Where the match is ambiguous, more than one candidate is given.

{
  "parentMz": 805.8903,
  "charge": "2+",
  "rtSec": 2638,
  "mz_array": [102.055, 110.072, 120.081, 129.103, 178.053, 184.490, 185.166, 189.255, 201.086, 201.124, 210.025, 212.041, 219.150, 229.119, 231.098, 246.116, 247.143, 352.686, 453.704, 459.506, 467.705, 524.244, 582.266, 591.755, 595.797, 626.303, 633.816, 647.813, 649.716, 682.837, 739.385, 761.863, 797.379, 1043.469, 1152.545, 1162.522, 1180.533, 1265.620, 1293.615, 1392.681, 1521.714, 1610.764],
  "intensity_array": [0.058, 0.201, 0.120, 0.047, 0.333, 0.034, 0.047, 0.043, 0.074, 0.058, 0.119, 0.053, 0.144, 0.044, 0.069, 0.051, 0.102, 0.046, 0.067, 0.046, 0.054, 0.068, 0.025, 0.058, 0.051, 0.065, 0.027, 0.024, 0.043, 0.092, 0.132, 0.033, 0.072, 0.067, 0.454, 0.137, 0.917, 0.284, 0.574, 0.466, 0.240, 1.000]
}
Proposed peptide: FVNQHLC(+57.02)GSHLVEA
Confidence in the match: confident, 99%
Theoretical neutral mass: 1609.7671 Da
Precursor mass error: -0.7 ppm
Cleavages seen: 8 of 13
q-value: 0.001
Observed mass: 1609.766 Da
Stretches of unproven order: F1-V2, N3-H5, C7-S9
Matched peaks: 102.055: Imm-E, 110.072: Imm-H, 120.081: Imm-F, 201.086: y2-18, 201.124: int(VE-28), 219.150: a2, 229.119: int(VE), 247.143: b2, 626.303: b5, 739.385: b6, 797.379: precursor-17^2+, 1043.469: b9, 1162.522: b10-18, 1180.533: b10, 1265.620: a11, 1293.615: b11, 1392.681: b12, 1521.714: b13, 1610.764: precursor

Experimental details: The study's record names Homo sapiens and Mus musculus. Digestion enzyme: none used. Acquisition instrument: Q Exactive.